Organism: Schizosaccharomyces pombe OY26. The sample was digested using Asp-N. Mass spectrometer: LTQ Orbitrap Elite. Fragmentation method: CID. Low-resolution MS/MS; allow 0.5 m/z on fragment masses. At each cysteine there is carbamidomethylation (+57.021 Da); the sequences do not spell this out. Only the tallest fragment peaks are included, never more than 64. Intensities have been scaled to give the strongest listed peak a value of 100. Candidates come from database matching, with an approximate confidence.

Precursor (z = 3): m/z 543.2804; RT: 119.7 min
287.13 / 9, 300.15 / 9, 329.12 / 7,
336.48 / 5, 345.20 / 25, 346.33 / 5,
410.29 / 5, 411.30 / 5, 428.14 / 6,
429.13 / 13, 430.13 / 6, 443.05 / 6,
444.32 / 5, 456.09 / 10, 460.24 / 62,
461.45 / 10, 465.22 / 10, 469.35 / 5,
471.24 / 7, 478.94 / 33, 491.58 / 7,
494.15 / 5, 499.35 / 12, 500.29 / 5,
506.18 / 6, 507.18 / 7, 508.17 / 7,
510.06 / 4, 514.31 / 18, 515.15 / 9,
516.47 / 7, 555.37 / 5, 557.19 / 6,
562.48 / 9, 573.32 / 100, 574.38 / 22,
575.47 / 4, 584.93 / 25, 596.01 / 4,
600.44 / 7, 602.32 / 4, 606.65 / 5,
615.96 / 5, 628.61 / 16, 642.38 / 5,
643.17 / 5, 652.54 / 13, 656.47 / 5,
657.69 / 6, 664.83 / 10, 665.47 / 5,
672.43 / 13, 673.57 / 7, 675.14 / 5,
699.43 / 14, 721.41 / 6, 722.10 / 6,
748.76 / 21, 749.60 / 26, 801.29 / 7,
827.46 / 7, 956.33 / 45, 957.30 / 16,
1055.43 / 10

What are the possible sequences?
DAIEQAAQEVIDGRL, probability 0.99

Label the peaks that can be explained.
m/z 287.13: y5²⁺
m/z 300.15: b3
m/z 345.20: y3
m/z 429.13: b4
m/z 460.24: y4
m/z 465.22: y8²⁺
m/z 478.94: b9²⁺
m/z 555.37: y5-H2O
m/z 557.19: b5
m/z 573.32: y5
m/z 574.38: y5 M+1
m/z 584.93: b11²⁺
m/z 642.38: b12²⁺
m/z 664.83: y12²⁺
m/z 672.43: y6
m/z 673.57: y6 M+1
m/z 699.43: b7
m/z 721.41: y13²⁺
m/z 748.76: b14²⁺
m/z 827.46: b8
m/z 956.33: b9
m/z 957.30: b9 M+1
m/z 1055.43: b10